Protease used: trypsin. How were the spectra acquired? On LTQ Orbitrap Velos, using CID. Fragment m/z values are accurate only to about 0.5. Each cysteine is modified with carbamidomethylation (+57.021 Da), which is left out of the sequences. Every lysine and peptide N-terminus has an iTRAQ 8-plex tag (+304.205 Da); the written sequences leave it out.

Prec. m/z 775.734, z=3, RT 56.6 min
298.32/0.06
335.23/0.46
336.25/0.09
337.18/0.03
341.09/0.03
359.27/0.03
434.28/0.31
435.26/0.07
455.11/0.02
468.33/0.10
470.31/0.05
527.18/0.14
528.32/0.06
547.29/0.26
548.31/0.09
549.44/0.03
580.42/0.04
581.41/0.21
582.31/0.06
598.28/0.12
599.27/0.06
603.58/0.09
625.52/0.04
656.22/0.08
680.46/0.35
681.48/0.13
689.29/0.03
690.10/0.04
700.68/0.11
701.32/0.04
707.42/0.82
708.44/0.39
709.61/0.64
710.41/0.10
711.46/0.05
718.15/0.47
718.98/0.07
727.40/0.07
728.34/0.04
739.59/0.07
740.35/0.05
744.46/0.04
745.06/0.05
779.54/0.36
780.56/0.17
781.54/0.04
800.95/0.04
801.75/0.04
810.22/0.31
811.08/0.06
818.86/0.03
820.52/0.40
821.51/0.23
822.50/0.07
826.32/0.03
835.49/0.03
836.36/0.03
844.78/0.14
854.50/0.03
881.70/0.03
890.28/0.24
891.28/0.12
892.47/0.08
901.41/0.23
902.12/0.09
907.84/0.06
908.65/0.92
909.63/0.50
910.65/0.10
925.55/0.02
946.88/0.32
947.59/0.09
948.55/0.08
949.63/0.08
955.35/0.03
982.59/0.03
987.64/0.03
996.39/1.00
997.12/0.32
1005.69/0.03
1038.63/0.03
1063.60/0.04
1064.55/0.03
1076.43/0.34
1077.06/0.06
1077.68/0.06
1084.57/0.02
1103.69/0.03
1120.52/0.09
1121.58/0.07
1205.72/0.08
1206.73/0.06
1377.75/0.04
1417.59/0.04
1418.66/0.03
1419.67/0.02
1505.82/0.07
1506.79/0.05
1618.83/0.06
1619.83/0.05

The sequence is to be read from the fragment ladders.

For the precursor at m/z 775.734 in charge state 3+, the neutral mass is 2324.180 Da.

y-ion ladder, read starting at the C-terminus, from H2O plus a proton (19.018):
y2 335.23: +316.21 = a gap that could be C(+57.02) + R
y3 434.28: +99.05 = V
y4 547.29: +113.01 = L/I
y5 707.42: +160.13 = C(+57.02)
y6 820.52: +113.10 = L/I
y 948.55: +128.03 = a gap that could be Q, or A + G
y 1063.60: +115.05 = D
y 1120.52: +56.92 = G
From the final y ion to the whole peptide (MH+): 1204.67 = a gap, left open

The b-ion series, read from the N-terminus, with a start of 1.007 (one proton):
b1 468.33: +467.32 = Y with the terminal +304.21
b2 581.41: +113.08 = L/I
b3 680.46: +99.05 = V
b4 779.54: +99.08 = V
b5 908.65: +129.11 = E
b6 1005.69: +97.04 = P
b8 1205.72: +200.03 = a gap that could be A + E, or L/I + S, or T + V
b10 1377.75: +172.03 = a gap that could be A + T, or D + G
b 1505.82: +128.07 = a gap that could be Q, or A + G
b 1618.83: +113.01 = L/I

What the steps support is YLVVEP<gap 200.03>GD<gap 128.07>LCLV<gap 316.21>; they leave the rest open. L = Leu or Ile.

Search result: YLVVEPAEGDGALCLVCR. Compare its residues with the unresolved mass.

AE weighs 200.080, for the gap of 200.03.
GA weighs 128.059, for the gap of 128.07.
C[+57.0215]R weighs 316.132, for the gap of 316.21.
Its calculated mass is 2324.181 Da, and the precursor gives 2324.180.

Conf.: 0.99
Ions assigned: 335.23 y2 +CR | 434.28 y3 +V | 547.29 y4 +L | 707.42 y5 +C | 820.52 y6 +L | 948.55 y8 +GA | 1063.60 y9 +D | 1120.52 y10 +G | 625.52 y11(2+) +E | 709.61 y13(2+) +PA | 468.33 b1 +Y | 581.41 b2 +L | 680.46 b3 +V | 779.54 b4 +V | 908.65 b5 +E | 1005.69 b6 +P | 1205.72 b8 +AE | 603.58 b8(2+) | 1377.75 b10 +GD | 718.15 b11(2+) +G | 1505.82 b12 +A | 1618.83 b13 +L | 810.22 b13(2+) | 890.28 b14(2+) +C | 946.88 b15(2+) +L | 996.39 b16(2+) +V | 1076.43 b17(2+) +C | 744.46 b12-H2O(2+) | 800.95 b13-H2O(2+) | 435.26 y3+i | 548.31 y4+i | 582.31 b2+i | 681.48 b3+i | 708.44 y5+i | 780.56 b4+i | 821.51 y6+i | 909.63 b5+i | 1064.55 y9+i | 1121.58 y10+i | 1206.73 b8+i | 1506.79 b12+i | 1619.83 b13+i